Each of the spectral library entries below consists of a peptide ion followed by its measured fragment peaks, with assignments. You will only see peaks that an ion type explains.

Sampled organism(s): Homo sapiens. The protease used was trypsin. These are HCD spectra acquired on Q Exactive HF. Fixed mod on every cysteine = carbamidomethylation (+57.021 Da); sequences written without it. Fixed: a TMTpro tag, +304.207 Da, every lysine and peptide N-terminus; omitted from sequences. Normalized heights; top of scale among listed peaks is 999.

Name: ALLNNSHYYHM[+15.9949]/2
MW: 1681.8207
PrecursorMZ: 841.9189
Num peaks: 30
110.072 999 Imm-H
166.054 71 y1
239.114 329 y2-CH4SO
273.135 101 int. HY-CO
285.101 78 y2-H2O
301.130 345 int. HY
303.112 357 y2
305.215 119 whole tag
348.258 74 a1
376.252 277 b1
402.178 94 y3-CH4SO
464.193 108 int. HYY
466.175 92 y3
489.336 238 b2
518.797 185 b7-H2O²⁺
527.802 321 b7²⁺
602.422 154 b3
609.334 242 b8²⁺
690.865 93 b9²⁺
716.464 169 b4
809.921 137 precursor-CH4SO²⁺
812.496 124 b5-H2O
830.508 189 b5
889.545 72 a6
899.532 142 b6-H2O
917.539 476 b6
1026.604 118 a7
1054.598 159 b7
1189.662 103 a8
1217.666 72 b8
Confidence: 0.99